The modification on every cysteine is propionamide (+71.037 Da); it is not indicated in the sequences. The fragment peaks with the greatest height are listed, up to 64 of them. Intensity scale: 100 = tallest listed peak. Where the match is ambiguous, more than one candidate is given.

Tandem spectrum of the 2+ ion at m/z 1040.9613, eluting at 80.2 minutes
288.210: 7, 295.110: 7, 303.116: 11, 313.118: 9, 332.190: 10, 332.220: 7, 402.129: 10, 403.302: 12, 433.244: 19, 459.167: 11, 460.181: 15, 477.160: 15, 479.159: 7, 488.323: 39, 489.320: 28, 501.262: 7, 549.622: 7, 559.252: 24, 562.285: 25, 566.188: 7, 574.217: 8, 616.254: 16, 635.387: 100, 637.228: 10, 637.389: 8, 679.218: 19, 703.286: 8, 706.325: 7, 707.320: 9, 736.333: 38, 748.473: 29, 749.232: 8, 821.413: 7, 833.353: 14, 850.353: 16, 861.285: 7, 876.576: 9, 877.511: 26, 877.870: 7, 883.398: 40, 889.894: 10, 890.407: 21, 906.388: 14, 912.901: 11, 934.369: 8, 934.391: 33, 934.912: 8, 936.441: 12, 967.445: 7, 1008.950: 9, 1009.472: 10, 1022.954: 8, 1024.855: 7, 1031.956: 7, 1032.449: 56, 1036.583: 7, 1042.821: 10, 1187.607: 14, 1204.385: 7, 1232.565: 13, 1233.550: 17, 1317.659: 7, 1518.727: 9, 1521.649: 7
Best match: CQCSDSQM[Oxidation]YEIFSIIR
Certainty: 0.99
Formula: C87H137N23O30S3
Precursor error: +0.8 ppm
Bond coverage: 8 of 15
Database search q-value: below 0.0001
Protein match: Dihydropyrimidinase-related protein 4 (DPYSL4, O14531)
Position in protein: 174-189
Taxon: Homo sapiens
Precursor neutral mass: 2079.908 Da
Fragment annotation:
635.387	y5
1032.449	p-NH3 2+
488.323	y4
748.473	y6
877.511	y7
679.218	b5
477.160	b3
1187.607	y9
303.116	b2
889.894	y14 2+
749.232	b6-NH3
1204.385	b9
1031.956	p-H2O 2+

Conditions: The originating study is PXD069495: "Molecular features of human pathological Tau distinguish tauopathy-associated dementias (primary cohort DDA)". Source organism: Homo sapiens. Conditions of this sample: material: cerebral cortex; clinical group: chronic traumatic encephalopathy; extract: sarkosyl-insoluble fraction. Proteolysis: trypsin. Measured on timsTOF Pro.